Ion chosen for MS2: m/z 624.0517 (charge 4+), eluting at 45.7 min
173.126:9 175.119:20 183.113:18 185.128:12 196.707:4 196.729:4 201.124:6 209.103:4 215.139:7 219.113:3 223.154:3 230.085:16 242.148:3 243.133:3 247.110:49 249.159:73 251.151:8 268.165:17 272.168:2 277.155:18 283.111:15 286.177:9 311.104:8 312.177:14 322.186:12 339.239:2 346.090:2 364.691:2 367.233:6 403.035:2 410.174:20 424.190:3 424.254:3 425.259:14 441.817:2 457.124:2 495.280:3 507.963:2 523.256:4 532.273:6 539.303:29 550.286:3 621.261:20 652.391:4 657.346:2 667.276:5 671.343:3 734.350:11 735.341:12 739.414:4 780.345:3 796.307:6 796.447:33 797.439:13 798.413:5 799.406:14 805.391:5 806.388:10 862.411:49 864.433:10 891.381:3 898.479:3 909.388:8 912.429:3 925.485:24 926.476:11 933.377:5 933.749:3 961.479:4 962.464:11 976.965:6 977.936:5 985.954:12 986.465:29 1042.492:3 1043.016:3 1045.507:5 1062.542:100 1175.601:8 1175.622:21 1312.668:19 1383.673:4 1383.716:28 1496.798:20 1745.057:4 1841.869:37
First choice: VM[Oxidation]YLEDDDIAHIHEGSLNIHR
Certainty: 99%
Next best: none in contention
PTMs: oxidation on M2
Error: +0.9 ppm
Bond coverage: 17 of 20
Organism: Sordaria macrospora
Measured neutral mass: 2492.178 Da
Annotation:
175.119  y1
312.177  y2
425.259  y3
539.303  y4
652.391  y5
739.414  y6
796.447  y7
925.485  y8
1062.542  y9
1175.622  y10
1312.668  y11
1383.716  y12
1496.798  y13
1841.869  y16
985.954  y17++
1042.492  y18++
247.110  b2
410.174  b3
523.256  b4
977.936  b17++
1045.507  y9-NH3
912.429  y16-H2O++
976.965  y17-H2O++
183.113  b2-CH4SO
933.377  b8-CH4SO
219.113  a2
173.126  int. SL-CO
201.124  int. SL
209.103  int. AH
215.139  int. LE-CO
223.154  int. HI-CO
243.133  int. LE
249.159  int. YL-CO
251.151  int. HI
277.155  int. YL
283.111  int. M[Oxidation]Y-CO
311.104  int. M[Oxidation]Y
322.186  int. IAH
424.190  int. M[Oxidation]YL
Further peaks fit a co-eluting peptide: IATVGALSDM[Oxidation]PR, 2+, precursor 623.83. Ions: b2 185.128, b3 286.177, y5 621.261, y6 734.350, y8 862.411, y9 961.479

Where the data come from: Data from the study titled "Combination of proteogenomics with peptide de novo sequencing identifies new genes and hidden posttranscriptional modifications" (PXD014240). Sampled organism(s): Sordaria macrospora. Peptides were produced with trypsin as the protease.